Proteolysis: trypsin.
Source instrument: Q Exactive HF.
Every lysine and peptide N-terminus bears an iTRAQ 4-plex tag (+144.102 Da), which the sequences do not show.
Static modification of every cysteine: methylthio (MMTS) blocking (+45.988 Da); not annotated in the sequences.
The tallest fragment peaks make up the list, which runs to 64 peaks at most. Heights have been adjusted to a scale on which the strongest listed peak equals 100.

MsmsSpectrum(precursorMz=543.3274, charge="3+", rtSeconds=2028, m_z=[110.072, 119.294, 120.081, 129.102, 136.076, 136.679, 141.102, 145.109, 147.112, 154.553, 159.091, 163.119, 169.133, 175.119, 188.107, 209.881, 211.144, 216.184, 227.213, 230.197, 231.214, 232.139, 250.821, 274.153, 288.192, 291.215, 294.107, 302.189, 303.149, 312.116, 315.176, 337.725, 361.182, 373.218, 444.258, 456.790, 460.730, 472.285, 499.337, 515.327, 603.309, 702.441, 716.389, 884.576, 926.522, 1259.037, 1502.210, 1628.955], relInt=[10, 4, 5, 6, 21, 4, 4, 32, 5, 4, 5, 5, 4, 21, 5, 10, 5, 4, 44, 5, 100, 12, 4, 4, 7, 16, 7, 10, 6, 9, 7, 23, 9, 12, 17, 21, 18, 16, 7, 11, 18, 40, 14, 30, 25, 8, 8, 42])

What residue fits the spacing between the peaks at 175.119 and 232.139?
The spacing of 57.020 matches glycine (G), whose residue mass is 57.021.

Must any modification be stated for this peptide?
No, nothing to report.

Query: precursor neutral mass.
Take the m/z, subtract 1.00728, multiply what remains by 3, and you get 1626.960 Da.

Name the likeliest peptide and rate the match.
{"EGKVPLILEEGR": "99%"}

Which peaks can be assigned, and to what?
145.109 tag ion, 175.119 y1, 232.139 y2, 274.153 b1, 302.189 b3++, 361.182 y3, 456.790 b6++, 603.309 y5, 702.441 b4, 716.389 y6, 926.522 y8

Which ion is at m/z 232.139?
The ion y2 accounts for m/z 232.139: the last 2 residues (GR), charge 1+.

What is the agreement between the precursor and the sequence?
The deviation from the calculated m/z of 543.3256 is +3.4 ppm.

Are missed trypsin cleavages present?
The chain stayed uncut after K3, which makes 1.